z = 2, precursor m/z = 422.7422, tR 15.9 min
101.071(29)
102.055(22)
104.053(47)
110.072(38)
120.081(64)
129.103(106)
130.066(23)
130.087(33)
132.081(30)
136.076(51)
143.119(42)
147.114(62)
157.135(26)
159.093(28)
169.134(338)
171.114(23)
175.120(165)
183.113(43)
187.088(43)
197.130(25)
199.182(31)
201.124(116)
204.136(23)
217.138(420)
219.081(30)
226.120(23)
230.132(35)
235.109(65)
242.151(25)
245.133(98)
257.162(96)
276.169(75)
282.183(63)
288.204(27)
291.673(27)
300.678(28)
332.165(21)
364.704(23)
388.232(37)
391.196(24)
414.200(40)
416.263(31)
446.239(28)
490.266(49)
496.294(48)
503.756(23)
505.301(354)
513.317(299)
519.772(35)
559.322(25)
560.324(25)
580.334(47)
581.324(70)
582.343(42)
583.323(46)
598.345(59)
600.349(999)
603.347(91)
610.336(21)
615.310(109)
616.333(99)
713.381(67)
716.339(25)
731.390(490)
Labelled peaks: 175.120 -> y1 +R | 288.204 -> y2 +I | 416.263 -> y3 +Q | 513.317 -> y4 +P | 257.162 -> y4²⁺ | 600.349 -> y5 +S | 300.678 -> y5²⁺ | 731.390 -> y6 +M | 245.133 -> b2 +IM | 332.165 -> b3 +S | 496.294 -> y4-NH3 | 582.343 -> y5-H2O | 583.323 -> y5-NH3 | 291.673 -> y5-H2O²⁺ | 713.381 -> y6-H2O | 217.138 -> a2 | 219.081 -> internal MS | 226.120 -> internal PQ | 242.151 -> internal QI | 101.071 -> imm. Q | 104.053 -> imm. M
Proposed peptide: IMSPQIR (0.99)
Elemental formula: C36H65N11O10S
Monoisotopic mass: 843.4637 Da
Bond coverage: 6 of 6
Residues the ladder does not order: none

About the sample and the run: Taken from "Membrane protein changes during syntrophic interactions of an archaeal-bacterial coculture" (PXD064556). The study covers Nitratidesulfovibrio vulgaris str. Hildenborough and Methanococcus maripaludis S2. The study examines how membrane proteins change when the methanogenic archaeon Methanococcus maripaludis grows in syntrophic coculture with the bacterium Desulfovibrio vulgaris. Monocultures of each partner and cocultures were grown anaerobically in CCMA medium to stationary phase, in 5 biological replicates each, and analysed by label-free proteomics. Sample details: material: whole cells; medium: CCMA medium, anaerobic, 37 °C; time: stationary phase. The protein sample was treated with trypsin for digestion. Acquired on Orbitrap Exploris 480 with HCD.